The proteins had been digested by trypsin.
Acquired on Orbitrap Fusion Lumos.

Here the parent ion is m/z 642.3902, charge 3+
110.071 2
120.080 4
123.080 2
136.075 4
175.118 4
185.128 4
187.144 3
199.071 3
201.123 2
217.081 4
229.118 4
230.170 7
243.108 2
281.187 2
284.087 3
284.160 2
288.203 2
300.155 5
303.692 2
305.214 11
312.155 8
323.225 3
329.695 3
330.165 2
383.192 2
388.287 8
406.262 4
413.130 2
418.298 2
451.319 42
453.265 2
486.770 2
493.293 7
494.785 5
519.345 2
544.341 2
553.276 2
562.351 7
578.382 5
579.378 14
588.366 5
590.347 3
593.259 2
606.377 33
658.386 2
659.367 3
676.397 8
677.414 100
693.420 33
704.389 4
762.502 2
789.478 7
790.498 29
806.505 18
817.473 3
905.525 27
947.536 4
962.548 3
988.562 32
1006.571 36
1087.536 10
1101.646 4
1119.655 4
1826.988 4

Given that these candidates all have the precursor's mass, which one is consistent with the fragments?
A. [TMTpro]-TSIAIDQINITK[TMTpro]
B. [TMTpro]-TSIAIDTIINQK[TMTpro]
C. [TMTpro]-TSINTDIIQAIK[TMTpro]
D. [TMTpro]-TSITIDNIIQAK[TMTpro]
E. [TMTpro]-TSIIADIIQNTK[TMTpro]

B fits best.

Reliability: secure, 99%
Ions assigned:
b4	677.41
y1	451.32
b7	1006.57
y3	693.42
b3	606.38
b7-H2O	988.56
b5	790.50
b6	905.53
y4	806.51
y2	579.38
whole tag	305.21
y3-NH3	676.40
IDT-H2O internal	312.16
b2	493.29
y4-NH3	789.48
y2-NH3	562.35
b3-H2O	588.37
AID internal	300.16
a3	578.38
b8	1119.66
ID internal	229.12
b1	406.26
DT internal	217.08
b8-H2O	1101.65
IA internal	185.13
DT-H2O internal	199.07
a5	762.50
IDT internal	330.17
NQ internal	243.11
SI internal	201.12